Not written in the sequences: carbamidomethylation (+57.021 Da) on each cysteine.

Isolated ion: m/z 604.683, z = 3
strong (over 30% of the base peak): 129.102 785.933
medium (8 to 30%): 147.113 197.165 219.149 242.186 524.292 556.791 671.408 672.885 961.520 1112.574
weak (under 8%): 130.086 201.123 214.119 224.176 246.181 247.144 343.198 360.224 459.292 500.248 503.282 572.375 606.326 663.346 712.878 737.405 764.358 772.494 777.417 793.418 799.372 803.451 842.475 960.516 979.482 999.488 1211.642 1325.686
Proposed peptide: KIPEFRPGDTVIVNVK
Confidence in the match: 0.99
Other contenders: -
Molecular formula: C83H138N22O23 | Calculated monoisotopic mass: 1811.0305 Da | Share of listed intensity explained: 67% | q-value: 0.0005 | Protein: Large ribosomal subunit protein bL19 (rplS, A0A3G8M4M1) | Residues: 20-35
Marked peaks: y1-H2O at 129.102, y1-NH3 at 130.086, y1 at 147.113, internal TV at 201.123, internal VN at 214.119, b2-H2O at 224.176, b2 at 242.186, y2 at 246.181, y3-NH3 at 343.198, y3 at 360.224, y4 at 459.292, y14+++ at 524.292, y5 at 572.375, y12++ at 672.885, y13++ at 737.405, y7 at 772.494, y14-NH3++ at 777.417, y14++ at 785.933, y15++ at 842.475

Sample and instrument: The sample comes from Methylocystis hydrogenophila. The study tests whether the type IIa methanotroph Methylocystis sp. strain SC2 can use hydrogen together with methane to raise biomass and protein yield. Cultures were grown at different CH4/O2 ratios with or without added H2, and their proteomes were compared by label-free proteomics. The sample was digested using trypsin. Acquisition instrument: Q Exactive.